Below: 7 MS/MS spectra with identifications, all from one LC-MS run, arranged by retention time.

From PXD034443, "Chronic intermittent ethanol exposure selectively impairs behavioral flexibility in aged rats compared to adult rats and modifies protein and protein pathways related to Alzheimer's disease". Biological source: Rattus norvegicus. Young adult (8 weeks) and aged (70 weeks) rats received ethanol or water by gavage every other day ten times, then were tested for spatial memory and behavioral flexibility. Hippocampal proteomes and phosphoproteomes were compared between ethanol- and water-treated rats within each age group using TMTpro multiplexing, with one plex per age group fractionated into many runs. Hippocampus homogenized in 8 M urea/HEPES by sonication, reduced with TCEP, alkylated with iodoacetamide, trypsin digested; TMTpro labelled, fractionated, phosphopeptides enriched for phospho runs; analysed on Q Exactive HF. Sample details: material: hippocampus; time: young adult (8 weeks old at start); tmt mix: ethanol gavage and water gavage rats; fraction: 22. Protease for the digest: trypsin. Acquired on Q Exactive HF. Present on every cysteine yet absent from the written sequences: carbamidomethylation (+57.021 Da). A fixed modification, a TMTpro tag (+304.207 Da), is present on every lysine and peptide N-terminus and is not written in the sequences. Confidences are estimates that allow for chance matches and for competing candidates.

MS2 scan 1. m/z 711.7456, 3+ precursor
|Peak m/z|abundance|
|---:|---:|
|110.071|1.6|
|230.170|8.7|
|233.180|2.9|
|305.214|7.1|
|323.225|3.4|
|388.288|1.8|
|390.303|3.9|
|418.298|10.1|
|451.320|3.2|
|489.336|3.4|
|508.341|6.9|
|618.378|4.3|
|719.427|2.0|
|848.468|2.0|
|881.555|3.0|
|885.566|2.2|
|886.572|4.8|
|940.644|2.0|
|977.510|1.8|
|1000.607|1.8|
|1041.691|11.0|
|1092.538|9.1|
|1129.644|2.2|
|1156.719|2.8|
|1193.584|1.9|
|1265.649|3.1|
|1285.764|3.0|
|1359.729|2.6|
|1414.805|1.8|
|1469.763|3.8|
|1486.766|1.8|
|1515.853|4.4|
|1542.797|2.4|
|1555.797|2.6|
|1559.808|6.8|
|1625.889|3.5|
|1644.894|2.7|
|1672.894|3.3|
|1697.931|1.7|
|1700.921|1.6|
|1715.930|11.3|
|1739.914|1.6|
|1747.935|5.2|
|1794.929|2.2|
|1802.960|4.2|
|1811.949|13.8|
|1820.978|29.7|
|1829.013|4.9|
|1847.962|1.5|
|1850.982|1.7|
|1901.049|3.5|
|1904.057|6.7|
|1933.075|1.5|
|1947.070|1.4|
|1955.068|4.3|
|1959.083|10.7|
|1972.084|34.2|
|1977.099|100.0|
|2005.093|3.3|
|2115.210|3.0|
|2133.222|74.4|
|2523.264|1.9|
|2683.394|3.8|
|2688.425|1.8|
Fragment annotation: {"451.320": "y1 +K", "508.341": "y2 +G", "940.644": "y3 +K", "1041.691": "y4 +T", "1156.719": "y5 +D", "1285.764": "y6 +E", "1414.805": "y7 +E", "1515.853": "y8 +T", "1644.894": "y9 +E", "1715.930": "y10 +A", "418.298": "b1 +I", "489.336": "b2 +A", "618.378": "b3 +E", "719.427": "b4 +T", "848.468": "b5 +E", "977.510": "b6 +E", "1092.538": "b7 +D", "1193.584": "b8 +T", "1625.889": "b9 +K", "1697.931": "y10-H2O", "390.303": "a1", "2133.222": "parent", "305.214": "whole tag"}
ID: IAETEEDTKGK
Probability: 99%
PTMs: only the fixed ones
Chemical formula: C74[13C]21H160N16[15N]6O31
Mass error: +0.2 ppm
Matched intensity: 37%
Protein's organism: Rattus norvegicus

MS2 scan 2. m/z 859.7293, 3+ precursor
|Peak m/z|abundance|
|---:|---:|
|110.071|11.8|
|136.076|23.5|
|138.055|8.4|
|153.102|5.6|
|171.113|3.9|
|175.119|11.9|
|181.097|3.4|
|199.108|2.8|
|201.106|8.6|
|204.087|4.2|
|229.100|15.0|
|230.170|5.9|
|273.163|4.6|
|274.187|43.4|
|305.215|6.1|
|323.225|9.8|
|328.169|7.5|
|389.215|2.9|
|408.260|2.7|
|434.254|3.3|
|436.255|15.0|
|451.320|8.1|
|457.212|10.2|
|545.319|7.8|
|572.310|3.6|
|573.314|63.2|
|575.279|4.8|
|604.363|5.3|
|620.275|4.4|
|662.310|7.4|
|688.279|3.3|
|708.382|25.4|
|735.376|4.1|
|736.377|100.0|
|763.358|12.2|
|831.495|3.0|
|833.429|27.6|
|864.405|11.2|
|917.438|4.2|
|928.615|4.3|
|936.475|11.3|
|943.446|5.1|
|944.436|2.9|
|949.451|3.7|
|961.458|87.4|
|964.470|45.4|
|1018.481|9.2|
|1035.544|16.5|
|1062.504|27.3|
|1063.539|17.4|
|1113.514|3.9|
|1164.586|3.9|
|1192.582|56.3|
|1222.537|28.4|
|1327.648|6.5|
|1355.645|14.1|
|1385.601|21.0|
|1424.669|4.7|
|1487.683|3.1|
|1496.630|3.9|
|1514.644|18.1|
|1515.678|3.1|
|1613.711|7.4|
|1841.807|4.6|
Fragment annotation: {"175.119": "y1 +R", "274.187": "y2 +V", "389.215": "y3 +D", "575.279": "y5 +GE", "662.310": "y6 +S", "763.358": "y7 +T", "864.405": "y8 +T", "961.458": "y9 +P", "1062.504": "y10 +T", "1222.537": "y11 +C", "1385.601": "y12 +Y", "1514.644": "y13 +E", "1613.711": "y14 +V", "1841.807": "y16 +PM", "436.255": "b1 +M", "573.314": "b2 +H", "736.377": "b3 +Y", "833.429": "b4 +P", "964.470": "b5 +M", "1063.539": "b6 +V", "1192.582": "b7 +E", "1355.645": "b8 +Y", "1515.678": "b9 +C", "943.446": "y9-H2O", "944.436": "y9-NH3", "1496.630": "y13-H2O", "408.260": "a1", "545.319": "a2", "708.382": "a3", "936.475": "a5", "1035.544": "a6", "1164.586": "a7", "1327.648": "a8", "1487.683": "a9", "171.113": "internal-TP-CO", "181.097": "internal-TP-H2O", "199.108": "internal-TP", "201.106": "internal-PM-CO", "229.100": "internal-PM", "328.169": "internal-PMV", "457.212": "internal-PMVE", "620.275": "internal-PMVEY", "110.071": "immonium H", "136.076": "immonium Y", "305.215": "whole tag"}
ID: MHYPMVEYCTPTTSGEDVR
Probability: 99%
PTMs: only the fixed ones
Chemical formula: C104[13C]7H170N26[15N]2O36S3
Mass error: -0.4 ppm
Matched intensity: 89%

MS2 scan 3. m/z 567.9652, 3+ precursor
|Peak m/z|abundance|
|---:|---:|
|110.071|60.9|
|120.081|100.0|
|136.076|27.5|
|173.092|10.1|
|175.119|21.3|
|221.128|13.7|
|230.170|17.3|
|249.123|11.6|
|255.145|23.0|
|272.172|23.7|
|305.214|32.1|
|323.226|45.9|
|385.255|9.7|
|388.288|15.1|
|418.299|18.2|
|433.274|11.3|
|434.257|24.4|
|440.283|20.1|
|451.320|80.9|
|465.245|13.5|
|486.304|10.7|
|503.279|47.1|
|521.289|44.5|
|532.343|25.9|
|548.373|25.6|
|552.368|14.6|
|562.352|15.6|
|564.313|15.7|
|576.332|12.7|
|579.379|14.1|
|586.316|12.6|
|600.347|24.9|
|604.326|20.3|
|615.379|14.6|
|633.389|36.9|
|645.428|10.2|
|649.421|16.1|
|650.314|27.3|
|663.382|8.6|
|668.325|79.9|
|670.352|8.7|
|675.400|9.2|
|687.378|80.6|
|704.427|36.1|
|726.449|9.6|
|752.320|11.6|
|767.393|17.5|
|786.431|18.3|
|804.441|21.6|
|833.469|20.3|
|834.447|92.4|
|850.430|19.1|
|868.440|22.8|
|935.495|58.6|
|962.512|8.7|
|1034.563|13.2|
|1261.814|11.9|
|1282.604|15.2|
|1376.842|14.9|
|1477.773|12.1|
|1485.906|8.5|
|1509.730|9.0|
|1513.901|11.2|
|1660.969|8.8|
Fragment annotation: {"175.119": "y1 +R", "272.172": "y2 +P", "385.255": "y3 +L", "486.304": "y4 +T", "600.347": "y5 +N", "687.378": "y6 +S", "834.447": "y7 +F", "935.495": "y8 +T", "1034.563": "y9 +V", "434.257": "b1 +E", "521.289": "b2 +S", "668.325": "b3 +M(+15.99)", "767.393": "b4 +V", "868.440": "b5 +T", "255.145": "y2-NH3", "670.352": "y6-NH3", "503.279": "b2-H2O", "604.326": "b3-CH4SO", "650.314": "b3-H2O", "804.441": "b5-CH4SO", "850.430": "b5-H2O", "221.128": "internal-TF-CO", "249.123": "internal-TF", "120.081": "immonium F", "305.214": "whole tag"}
ID: ESM(+15.99)VTFSNTLPR
Probability: 99%
PTMs: oxidation on M3
Chemical formula: C67[13C]7H121N17[15N]2O24S
Mass error: +0.6 ppm
Matched intensity: 53%
Protein's organism: Rattus norvegicus

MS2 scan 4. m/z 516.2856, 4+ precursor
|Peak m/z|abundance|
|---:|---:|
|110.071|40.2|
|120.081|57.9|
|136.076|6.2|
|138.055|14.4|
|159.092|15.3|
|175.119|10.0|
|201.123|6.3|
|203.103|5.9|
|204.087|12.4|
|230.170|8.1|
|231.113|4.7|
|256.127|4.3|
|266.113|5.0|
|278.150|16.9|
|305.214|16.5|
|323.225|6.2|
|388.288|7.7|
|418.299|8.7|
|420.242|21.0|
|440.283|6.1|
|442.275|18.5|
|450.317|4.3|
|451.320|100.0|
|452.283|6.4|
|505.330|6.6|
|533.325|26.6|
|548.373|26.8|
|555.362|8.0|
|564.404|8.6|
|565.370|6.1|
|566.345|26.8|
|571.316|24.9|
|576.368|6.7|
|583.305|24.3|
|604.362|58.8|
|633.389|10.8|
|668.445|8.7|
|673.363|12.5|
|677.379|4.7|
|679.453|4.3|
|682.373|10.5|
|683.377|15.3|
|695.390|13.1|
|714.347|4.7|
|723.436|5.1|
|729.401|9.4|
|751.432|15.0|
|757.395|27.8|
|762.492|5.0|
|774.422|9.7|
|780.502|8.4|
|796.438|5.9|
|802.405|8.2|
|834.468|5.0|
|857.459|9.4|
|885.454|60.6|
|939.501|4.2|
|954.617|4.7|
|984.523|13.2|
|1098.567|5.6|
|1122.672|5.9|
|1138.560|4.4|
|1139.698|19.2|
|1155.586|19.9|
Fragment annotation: {"451.320": "y1 +K", "564.404": "y2 +I", "442.275": "b1 +H", "571.316": "b2 +E", "757.395": "b3 +W", "885.454": "b4 +Q", "984.523": "b5 +V", "1098.567": "b6 +N", "1155.586": "b7 +G", "1138.560": "b7-NH3", "729.401": "a3", "857.459": "a4", "110.071": "immonium H", "159.092": "immonium W", "305.214": "whole tag"}
ID: HEWQVNGLDDIK
Probability: 99%
PTMs: only the fixed ones
Chemical formula: C80[13C]14H146N20[15N]4O27
Mass error: -0.4 ppm
Matched intensity: 39%
Protein's organism: Rattus norvegicus

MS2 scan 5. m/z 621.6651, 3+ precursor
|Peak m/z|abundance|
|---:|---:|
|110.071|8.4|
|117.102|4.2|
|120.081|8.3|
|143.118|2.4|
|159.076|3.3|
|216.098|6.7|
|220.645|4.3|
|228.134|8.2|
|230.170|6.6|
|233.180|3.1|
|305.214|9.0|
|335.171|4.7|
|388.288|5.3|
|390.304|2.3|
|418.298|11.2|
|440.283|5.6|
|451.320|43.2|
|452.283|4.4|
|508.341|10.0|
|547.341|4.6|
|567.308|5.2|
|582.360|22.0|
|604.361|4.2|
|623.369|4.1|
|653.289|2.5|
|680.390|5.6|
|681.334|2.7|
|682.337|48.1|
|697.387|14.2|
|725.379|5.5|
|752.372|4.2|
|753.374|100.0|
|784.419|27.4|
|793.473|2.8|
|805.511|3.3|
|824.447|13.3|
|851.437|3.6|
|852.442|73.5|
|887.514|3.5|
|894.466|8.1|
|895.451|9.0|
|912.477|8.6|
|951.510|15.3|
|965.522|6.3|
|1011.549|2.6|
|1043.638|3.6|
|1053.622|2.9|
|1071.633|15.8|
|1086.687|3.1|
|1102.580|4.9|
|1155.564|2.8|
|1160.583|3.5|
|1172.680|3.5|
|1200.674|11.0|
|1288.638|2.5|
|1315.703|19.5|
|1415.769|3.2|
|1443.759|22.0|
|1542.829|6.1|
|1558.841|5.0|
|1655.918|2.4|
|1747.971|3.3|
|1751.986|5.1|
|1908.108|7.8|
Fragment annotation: {"451.320": "y1 +K", "582.360": "y2 +M", "697.387": "y3 +D", "784.419": "y4 +S", "912.477": "y5 +Q", "1011.549": "y6 +V", "452.283": "b1 +F", "567.308": "b2 +D", "682.337": "b3 +D", "753.374": "b4 +A", "852.442": "b5 +V", "951.510": "b6 +V", "894.466": "y5-H2O", "895.451": "y5-NH3", "725.379": "a4", "824.447": "a5", "216.098": "internal-QS", "228.134": "internal-VQ", "120.081": "immonium F", "305.214": "whole tag"}
ID: FDDAVVQSDMK
Probability: 99%
PTMs: only the fixed ones
Chemical formula: C69[13C]14H133N15[15N]4O26S
Mass error: -0.3 ppm
Matched intensity: 64%

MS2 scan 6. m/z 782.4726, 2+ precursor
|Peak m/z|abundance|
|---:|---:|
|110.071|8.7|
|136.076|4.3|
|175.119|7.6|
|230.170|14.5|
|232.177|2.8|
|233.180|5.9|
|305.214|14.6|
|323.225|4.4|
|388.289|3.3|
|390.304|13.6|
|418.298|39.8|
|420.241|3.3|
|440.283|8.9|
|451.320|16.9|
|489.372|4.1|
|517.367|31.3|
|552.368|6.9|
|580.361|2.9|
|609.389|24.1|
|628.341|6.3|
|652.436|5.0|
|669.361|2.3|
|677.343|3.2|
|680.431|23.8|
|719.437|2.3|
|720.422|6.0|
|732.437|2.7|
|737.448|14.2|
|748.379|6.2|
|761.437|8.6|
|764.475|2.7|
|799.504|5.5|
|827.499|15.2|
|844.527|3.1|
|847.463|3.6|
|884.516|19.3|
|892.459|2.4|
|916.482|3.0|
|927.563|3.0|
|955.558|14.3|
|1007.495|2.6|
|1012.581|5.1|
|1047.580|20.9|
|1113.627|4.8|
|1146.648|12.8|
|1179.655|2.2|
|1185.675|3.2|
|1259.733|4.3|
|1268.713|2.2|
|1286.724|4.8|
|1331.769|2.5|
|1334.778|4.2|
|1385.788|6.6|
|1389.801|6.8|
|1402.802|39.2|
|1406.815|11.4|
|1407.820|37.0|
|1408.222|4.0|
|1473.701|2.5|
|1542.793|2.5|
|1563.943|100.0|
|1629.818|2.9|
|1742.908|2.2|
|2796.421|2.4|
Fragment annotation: {"451.320": "y1 +K", "552.368": "y2 +T", "609.389": "y3 +G", "737.448": "y4 +Q", "884.516": "y5 +F", "1047.580": "y6 +Y", "1146.648": "y7 +V", "418.298": "b1 +L", "517.367": "b2 +V", "680.431": "b3 +Y", "827.499": "b4 +F", "955.558": "b5 +Q", "1012.581": "b6 +G", "1113.627": "b7 +T", "719.437": "y4-H2O", "720.422": "y4-NH3", "390.304": "a1", "489.372": "a2", "652.436": "a3", "799.504": "a4", "927.563": "a5", "1563.943": "parent", "136.076": "immonium Y", "305.214": "whole tag"}
ID: LVYFQGTK
Probability: 99%
PTMs: only the fixed ones
Chemical formula: C62[13C]14H120N12[15N]4O18
Mass error: -0.7 ppm
Matched intensity: 62%
Protein's organism: Rattus norvegicus

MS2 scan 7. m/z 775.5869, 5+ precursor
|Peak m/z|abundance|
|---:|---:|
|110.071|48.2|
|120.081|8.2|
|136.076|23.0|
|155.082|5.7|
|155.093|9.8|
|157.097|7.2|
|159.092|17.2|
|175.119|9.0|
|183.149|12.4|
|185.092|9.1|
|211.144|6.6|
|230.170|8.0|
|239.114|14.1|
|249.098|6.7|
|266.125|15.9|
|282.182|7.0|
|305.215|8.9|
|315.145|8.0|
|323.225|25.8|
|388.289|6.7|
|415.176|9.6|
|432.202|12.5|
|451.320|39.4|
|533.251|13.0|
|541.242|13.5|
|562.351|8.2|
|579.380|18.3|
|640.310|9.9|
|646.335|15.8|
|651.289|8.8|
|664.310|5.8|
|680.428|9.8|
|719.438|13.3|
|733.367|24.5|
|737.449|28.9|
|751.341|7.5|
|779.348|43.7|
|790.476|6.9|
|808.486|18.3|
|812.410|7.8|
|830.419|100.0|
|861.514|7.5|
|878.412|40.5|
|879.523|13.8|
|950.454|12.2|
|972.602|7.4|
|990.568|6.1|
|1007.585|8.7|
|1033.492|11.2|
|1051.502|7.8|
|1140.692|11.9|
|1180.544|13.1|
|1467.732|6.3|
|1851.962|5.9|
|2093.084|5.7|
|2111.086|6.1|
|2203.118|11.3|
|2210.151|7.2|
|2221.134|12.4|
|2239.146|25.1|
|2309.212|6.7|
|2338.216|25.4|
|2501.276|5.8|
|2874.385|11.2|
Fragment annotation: {"175.119": "y1 +R", "432.202": "y3 +PC", "533.251": "y4 +T", "646.335": "y5 +I", "733.367": "y6 +S", "830.419": "y7 +P", "2111.086": "b16", "2239.146": "b17 +Q", "2338.216": "b18 +V", "2501.276": "b19 +Y", "2874.385": "b22 +EED", "415.176": "y3-NH3", "812.410": "y7-H2O", "2093.084": "b16-H2O", "2221.134": "b17-H2O", "110.071": "immonium H", "120.081": "immonium F", "136.076": "immonium Y", "305.215": "whole tag"}
ID: HQQLLDLAQDHFSSVSQVYEEDAVPSITPCR
Probability: 90%
PTMs: only the fixed ones
Chemical formula: C162[13C]7H262N44[15N]2O56S
Mass error: +0.4 ppm
Matched intensity: 40%
Protein's organism: Rattus norvegicus